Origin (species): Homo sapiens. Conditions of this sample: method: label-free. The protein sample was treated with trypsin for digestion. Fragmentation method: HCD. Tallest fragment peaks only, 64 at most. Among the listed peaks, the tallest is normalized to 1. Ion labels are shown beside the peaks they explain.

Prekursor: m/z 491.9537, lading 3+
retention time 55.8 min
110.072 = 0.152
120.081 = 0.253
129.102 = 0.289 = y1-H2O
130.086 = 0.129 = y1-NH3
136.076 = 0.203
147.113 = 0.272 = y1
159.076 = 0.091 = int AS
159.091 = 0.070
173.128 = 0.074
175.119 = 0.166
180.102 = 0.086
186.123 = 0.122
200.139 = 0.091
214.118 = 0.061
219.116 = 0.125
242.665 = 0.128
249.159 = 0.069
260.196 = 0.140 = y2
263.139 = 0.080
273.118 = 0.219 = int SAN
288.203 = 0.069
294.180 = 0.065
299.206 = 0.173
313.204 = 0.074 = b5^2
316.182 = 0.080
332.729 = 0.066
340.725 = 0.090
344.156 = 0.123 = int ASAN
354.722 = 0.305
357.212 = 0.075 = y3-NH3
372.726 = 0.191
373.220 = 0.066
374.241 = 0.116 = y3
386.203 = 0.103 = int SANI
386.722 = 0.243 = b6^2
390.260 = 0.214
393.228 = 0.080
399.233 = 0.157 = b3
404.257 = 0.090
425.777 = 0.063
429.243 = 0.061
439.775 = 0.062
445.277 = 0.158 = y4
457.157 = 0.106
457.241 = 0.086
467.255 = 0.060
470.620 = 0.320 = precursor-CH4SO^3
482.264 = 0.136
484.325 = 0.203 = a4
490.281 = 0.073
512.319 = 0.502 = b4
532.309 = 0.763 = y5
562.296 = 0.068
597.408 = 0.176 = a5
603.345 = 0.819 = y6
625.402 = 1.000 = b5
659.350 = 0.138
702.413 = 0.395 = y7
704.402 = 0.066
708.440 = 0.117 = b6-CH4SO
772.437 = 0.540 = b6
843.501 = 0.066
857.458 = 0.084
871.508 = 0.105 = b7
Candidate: LREILM(ox)VASANIK (99%)
PTMs: oxidation on M6
Calculated monoisotopic mass: 1472.8385 Da
Bonds covered: 10 of 12
Observed mass: 1472.839 Da
Residues the ladder does not order: L1-E3